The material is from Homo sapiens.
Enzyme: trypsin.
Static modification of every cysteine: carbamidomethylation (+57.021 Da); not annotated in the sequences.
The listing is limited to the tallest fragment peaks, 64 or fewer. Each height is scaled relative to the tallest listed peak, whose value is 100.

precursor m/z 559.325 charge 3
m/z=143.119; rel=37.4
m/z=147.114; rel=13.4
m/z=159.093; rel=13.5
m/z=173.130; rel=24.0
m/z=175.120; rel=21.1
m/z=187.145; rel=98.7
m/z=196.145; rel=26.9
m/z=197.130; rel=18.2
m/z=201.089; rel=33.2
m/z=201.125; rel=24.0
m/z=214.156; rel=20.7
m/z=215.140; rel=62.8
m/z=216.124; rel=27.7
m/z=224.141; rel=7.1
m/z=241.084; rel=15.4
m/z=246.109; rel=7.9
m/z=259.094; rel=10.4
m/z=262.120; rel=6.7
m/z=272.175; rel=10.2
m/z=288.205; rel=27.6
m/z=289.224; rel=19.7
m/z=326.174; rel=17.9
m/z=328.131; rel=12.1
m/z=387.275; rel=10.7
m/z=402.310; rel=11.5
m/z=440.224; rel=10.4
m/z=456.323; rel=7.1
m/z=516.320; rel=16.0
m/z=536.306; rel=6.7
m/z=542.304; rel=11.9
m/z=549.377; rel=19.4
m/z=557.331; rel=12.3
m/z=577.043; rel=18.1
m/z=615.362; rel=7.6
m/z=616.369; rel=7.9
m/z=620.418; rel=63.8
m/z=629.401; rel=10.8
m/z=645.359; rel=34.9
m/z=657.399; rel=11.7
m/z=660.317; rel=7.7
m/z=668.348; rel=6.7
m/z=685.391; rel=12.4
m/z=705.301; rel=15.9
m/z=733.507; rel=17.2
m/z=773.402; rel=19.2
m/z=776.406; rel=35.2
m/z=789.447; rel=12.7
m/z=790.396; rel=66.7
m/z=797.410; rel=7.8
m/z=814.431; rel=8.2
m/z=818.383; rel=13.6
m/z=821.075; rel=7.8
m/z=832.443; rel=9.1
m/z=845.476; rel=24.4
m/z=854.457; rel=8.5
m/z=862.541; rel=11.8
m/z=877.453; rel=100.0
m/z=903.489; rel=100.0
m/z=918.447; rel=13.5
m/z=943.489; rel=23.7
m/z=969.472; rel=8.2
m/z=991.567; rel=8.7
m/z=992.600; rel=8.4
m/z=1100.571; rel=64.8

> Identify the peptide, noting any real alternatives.
KVESLQEEIAFLK(me)K (85%) / KVESLQEEIAFLKK(me) (5%)

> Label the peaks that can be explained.
147.114 y1+
289.224 y2+
402.310 y3+
549.377 y4+
557.331 b5+
620.418 y5+
657.399 a6+
685.391 b6+
733.507 y6+
797.410 b7-NH3+
814.431 b7+
862.541 y7+
943.489 b8+
991.567 y8+

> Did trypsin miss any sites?
Missed cleavage count: 1; located after K1.

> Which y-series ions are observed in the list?
y1, y2, y3, y4, y5, y6, y7 and y8.

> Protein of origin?
Vimentin (VIM, P08670), residues 223 to 236.